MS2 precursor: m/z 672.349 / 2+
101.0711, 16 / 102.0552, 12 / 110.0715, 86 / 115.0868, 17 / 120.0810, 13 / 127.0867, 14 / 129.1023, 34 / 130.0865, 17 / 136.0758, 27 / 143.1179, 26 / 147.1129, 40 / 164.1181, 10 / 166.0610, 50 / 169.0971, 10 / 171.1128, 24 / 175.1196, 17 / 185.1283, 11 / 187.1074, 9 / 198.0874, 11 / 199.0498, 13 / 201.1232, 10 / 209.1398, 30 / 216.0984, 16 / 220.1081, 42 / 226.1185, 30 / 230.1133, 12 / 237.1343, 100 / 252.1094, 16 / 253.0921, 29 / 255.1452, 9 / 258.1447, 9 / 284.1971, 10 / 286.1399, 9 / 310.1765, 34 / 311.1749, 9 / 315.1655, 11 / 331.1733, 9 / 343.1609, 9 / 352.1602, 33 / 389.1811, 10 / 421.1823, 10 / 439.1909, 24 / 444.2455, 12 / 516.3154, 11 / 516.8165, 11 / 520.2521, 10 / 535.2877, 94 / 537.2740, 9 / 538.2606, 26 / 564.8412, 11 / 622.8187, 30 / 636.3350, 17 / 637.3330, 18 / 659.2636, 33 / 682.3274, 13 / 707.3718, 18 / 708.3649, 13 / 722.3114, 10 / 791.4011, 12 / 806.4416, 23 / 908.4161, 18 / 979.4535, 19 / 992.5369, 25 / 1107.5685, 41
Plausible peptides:
* VHDSVVATPQYK, probability 99%
Intensity explained: 65% | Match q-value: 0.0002 | Stretches of unproven order: P9-Q10
Peak identities:
101.0711 → imm(Q)
110.0715 → imm(H)
129.1023 → y1-H2O
130.0865 → y1-NH3
136.0758 → imm(Y)
143.1179 → internal VA-CO
147.1129 → y1
169.0971 → internal SV-H2O
171.1128 → internal VA
187.1074 → internal SV
209.1398 → a2
226.1185 → internal PQ
237.1343 → b2
253.0921 → internal HD
310.1765 → y2
352.1602 → b3
389.1811 → internal PQY
421.1823 → b4-H2O
439.1909 → b4
520.2521 → b5-H2O
535.2877 → y4
538.2606 → b5
622.8187 → y11^2
636.3350 → y5
637.3330 → b6
707.3718 → y6
708.3649 → b7
791.4011 → b8-H2O
806.4416 → y7
992.5369 → y9
1107.5685 → y10

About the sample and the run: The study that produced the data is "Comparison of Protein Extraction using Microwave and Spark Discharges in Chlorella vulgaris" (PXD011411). The specimen is from Chlorella vulgaris. The sample: material: whole cells; treatment: spark discharge; extract: pellet; time: directly processed. The digest was prepared with trypsin. MS instrument: Q Exactive | fragmentation: HCD.